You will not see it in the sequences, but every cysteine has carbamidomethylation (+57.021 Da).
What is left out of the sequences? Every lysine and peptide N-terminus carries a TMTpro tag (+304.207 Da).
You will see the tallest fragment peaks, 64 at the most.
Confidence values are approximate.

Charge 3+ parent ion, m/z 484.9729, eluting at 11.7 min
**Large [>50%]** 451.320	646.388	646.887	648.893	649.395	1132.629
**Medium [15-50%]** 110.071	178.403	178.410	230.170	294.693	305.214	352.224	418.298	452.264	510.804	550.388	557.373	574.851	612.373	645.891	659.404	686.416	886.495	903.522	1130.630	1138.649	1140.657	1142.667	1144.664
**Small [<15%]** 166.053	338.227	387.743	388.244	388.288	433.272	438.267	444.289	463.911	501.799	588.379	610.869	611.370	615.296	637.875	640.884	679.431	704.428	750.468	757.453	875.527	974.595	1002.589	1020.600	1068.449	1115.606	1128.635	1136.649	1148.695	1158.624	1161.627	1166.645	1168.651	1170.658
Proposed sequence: RLEAEVK (prob. 0.98)
PTMs: only the fixed ones; Elemental formula: C52[13C]14H115N13[15N]4O18; Mass error: +0.8 ppm; Share of listed intensity explained: 24%; Bonds covered: 4 of 6; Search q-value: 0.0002; Protein match: Centromere protein F (CENPF, P49454); Location: 180-186; Taxon: Homo sapiens; Order not fixed by the main ion series: R1-E3
Explained peaks: cleaved tag (305.214) | b3^2 (352.224) | b4^2 (387.743) | y1 (451.320) | b5^2 (452.264) | b6^2 (501.799) | y2 (550.388) | b2-NH3 (557.373) | y3 (679.431) | b3-NH3 (686.416) | y4 (750.468) | b4-NH3 (757.453) | a5 (875.527) | b5-NH3 (886.495) | b5 (903.522) | a6 (974.595) | b6 (1002.589)

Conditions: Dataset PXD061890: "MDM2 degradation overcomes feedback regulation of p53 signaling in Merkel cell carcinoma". The specimen is from Homo sapiens. Protease used: trypsin. Data were collected with HCD fragmentation on Orbitrap Fusion Lumos.